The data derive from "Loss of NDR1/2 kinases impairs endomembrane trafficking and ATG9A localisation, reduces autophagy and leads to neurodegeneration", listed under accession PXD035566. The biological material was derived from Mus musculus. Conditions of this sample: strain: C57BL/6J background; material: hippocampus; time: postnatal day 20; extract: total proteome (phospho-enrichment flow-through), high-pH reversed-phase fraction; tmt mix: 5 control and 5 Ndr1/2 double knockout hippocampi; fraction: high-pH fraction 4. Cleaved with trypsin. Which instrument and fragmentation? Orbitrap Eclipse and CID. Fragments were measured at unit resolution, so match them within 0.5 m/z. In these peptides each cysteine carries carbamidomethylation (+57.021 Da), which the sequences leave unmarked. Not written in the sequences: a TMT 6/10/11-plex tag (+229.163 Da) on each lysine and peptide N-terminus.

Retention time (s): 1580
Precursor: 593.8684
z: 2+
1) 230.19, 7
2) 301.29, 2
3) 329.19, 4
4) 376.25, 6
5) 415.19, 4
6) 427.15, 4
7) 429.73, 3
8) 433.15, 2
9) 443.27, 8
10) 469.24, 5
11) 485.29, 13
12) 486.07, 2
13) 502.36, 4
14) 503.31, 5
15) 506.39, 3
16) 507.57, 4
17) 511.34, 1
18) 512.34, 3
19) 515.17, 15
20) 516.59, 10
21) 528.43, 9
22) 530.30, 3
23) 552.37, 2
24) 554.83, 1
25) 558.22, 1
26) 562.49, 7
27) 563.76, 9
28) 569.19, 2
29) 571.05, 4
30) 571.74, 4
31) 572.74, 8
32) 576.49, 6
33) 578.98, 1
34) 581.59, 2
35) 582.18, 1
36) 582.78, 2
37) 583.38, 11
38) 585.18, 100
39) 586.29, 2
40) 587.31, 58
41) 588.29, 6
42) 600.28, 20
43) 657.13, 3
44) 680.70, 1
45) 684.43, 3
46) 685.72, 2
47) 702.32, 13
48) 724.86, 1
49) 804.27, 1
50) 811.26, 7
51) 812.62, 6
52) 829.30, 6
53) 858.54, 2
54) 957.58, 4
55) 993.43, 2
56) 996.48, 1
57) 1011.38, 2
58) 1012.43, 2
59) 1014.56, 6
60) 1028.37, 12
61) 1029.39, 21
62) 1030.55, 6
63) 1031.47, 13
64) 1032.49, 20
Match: VRDGPGK
Probability correct: 99%
Calculated monoisotopic mass: 1185.7236 Da
Precursor mass error: -1.1 ppm
Share of listed intensity explained: 51%
Bond coverage: 5 of 6
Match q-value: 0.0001
Source protein: Ubiquitin carboxyl-terminal hydrolase 5 (Usp5, P56399)
Location: 794-800
Precursor neutral mass: 1185.722 Da
Assigned peaks: b1 329.19; y1 376.25; y2-H2O 415.19; y6++ 429.73; b2 485.29; y3-H2O 512.34; y3 530.30; b3-NH3 583.38; p-H2O++ 585.18; y4 587.31; y4 M+1 588.29; b3 600.28; y5-H2O 684.43; y5 702.32; b6 811.26